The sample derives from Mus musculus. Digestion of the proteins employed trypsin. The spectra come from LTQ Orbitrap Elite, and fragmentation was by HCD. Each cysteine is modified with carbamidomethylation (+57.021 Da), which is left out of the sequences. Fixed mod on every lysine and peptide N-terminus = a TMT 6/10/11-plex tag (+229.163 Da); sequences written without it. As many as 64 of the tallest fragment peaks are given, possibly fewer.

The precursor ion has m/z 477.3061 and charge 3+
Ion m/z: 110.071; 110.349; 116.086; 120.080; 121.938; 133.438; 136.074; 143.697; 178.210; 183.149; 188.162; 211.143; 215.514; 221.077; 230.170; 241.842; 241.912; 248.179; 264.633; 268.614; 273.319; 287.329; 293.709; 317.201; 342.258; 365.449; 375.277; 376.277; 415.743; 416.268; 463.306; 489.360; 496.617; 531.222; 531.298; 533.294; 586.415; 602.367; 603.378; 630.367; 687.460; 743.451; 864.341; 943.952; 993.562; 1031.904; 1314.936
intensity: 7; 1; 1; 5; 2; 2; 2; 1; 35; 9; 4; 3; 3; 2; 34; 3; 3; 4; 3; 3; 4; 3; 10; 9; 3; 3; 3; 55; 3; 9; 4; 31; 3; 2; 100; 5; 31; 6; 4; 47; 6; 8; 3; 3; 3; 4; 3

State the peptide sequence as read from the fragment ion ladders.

Precursor m/z = 477.3061, charge = 3+, neutral mass = 1428.896 Da.

Stepping through the y ions from the C-terminus, beginning from water plus a proton (19.018):
y1 376.277: +357.259 = K(+229.16)
y2 489.360: +113.083 = L/I
y3 586.415: +97.055 = P
y4 687.460: +101.045 = T
MH+ - last y ion: 742.44 = a gap of unknown composition

b series, read from the N-terminus, beginning at a proton (1.007):
b1 317.201: +316.194 = S with the terminal +229.16
b2 416.268: +99.067 = V
b3 531.298: +115.030 = D
b4 630.367: +99.069 = V
b5 743.451: +113.084 = L/I

The matched sequence, SVDVITPLK, has a theoretical mass of 1428.896 Da. The steps do not tell L from I, so the letters chosen there are not shown by the ladders.

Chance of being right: 0.99
Identified fragments:
* 183.149 = internal-PL-CO
* 211.143 = internal-PL
* 230.170 = whole tag
* 293.709 = y3++
* 317.201 = b1
* 376.277 = y1
* 416.268 = b2
* 489.360 = y2
* 531.298 = b3
* 586.415 = y3
* 602.367 = a4
* 630.367 = b4
* 687.460 = y4
* 743.451 = b5